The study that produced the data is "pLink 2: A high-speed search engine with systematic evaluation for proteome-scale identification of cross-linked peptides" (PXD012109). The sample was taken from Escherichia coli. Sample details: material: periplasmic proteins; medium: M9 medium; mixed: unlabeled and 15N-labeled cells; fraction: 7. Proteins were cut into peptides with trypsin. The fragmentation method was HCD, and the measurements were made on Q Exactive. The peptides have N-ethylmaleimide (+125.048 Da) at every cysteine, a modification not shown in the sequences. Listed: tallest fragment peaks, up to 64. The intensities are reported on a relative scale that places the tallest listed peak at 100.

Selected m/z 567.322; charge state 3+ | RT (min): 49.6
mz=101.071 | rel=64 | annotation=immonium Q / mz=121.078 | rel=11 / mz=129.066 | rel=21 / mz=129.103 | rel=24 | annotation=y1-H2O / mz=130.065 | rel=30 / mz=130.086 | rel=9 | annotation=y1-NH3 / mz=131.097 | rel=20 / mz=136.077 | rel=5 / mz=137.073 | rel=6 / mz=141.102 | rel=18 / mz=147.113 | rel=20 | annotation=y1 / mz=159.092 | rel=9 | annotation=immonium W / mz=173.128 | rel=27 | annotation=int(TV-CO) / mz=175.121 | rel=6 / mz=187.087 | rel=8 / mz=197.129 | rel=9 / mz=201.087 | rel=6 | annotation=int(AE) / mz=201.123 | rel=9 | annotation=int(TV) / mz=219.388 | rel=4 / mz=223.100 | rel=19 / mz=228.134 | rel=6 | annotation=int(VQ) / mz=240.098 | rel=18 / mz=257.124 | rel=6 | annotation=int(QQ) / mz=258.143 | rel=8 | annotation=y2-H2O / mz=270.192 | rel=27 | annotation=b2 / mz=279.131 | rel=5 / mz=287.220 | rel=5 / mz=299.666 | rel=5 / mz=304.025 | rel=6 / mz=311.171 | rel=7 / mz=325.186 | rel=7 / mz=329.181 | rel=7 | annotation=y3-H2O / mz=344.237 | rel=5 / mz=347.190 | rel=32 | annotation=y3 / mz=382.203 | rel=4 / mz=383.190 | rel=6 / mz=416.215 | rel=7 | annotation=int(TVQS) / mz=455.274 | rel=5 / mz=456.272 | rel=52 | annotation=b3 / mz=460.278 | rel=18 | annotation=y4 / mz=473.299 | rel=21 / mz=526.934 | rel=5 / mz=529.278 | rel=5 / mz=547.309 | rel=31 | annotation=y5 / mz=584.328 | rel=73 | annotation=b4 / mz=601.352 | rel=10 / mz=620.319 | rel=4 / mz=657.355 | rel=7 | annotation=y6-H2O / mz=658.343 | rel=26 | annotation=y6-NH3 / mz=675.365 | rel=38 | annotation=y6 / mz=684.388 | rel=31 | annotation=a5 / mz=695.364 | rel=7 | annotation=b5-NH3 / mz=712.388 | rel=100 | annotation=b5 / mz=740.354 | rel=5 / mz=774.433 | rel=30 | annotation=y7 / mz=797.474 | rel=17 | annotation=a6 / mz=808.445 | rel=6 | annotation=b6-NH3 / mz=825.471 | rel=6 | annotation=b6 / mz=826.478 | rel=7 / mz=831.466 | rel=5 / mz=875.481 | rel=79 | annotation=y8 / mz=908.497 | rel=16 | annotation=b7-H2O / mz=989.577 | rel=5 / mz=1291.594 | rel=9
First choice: RLWQQITVQSLAEK - 99%
Elemental formula: C76H126N22O22; Calculated mass: 1698.9417 Da; Intensity explained: 72%; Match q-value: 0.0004; Taxon: Escherichia coli; Measured neutral mass: 1698.944 Da; Stretches of unproven order: R1-L2, A12-E13